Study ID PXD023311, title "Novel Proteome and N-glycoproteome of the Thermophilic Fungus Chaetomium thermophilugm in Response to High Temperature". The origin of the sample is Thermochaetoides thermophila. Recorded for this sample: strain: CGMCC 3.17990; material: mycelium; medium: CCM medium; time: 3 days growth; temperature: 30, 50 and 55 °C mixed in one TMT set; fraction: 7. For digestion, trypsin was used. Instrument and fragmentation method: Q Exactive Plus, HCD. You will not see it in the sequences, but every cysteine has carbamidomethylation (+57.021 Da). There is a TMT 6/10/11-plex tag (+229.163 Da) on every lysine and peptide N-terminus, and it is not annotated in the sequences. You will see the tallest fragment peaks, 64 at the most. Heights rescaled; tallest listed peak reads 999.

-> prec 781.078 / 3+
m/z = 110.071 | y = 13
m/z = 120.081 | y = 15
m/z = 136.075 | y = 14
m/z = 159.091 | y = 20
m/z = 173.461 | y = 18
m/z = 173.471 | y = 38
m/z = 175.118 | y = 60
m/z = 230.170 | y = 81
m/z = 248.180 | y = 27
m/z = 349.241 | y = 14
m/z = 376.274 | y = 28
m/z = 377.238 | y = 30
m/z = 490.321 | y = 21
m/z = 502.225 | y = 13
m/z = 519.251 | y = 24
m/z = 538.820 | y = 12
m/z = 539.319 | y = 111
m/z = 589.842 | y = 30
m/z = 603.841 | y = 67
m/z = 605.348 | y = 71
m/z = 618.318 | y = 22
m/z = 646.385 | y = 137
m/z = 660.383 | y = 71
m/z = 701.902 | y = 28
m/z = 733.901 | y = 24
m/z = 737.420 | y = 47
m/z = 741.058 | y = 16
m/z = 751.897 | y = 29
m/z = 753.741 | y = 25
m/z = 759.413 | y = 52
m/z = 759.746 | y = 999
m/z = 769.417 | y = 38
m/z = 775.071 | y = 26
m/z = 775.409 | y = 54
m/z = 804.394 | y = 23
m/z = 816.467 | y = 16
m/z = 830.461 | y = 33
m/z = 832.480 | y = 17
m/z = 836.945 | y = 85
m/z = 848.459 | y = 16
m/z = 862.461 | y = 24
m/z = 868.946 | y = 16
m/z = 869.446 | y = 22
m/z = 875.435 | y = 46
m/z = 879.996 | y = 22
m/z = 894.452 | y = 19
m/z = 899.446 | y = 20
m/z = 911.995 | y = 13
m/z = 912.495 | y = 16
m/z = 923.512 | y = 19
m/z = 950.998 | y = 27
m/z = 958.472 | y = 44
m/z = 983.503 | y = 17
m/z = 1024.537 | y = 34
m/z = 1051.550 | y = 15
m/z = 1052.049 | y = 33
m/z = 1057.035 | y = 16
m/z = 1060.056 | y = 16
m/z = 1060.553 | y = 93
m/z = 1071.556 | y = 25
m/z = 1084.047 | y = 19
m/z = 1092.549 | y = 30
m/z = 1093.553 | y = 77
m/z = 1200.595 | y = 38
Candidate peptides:
* FIDKDEIM[+15.9949]AWVSQER (99%)
Modifications: oxidation on M8 | Explained intensity: 67% | Bond coverage: 11 of 14 | From protein: Gamma-butyrobetaine hydroxylase-like protein (CTHT_0019990, G0S378) | Protein positions: 541-555 | Order not fixed by the main ion series: K4-D5, S12-E14
Peak labels: 759.746: parent-CH4SO³⁺ | 539.319: b5²⁺ | 836.945: y12-CH4SO²⁺ | 230.170: cleaved tag | 660.383: b7²⁺ | 605.348: b3 | 603.841: b6²⁺ | 175.118: y1 | 775.409: parent-NH3³⁺ | 875.435: y7 | 958.472: y8-CH4SO | 769.417: b9²⁺ | 1200.595: y10-CH4SO | 377.238: b1 | 775.071: parent-H2O³⁺ | 1071.556: y9-CH4SO | 862.461: b10²⁺ | 519.251: y4 | 733.901: b8²⁺ | 804.394: y6 | 618.318: y5 | 869.446: y12²⁺+i | 490.321: b2 | 159.091: imm W | 868.946: y12²⁺ | 912.495: b11²⁺+i | 120.081: imm F | 349.241: a1 | 911.995: b11²⁺ | 502.225: y4-NH3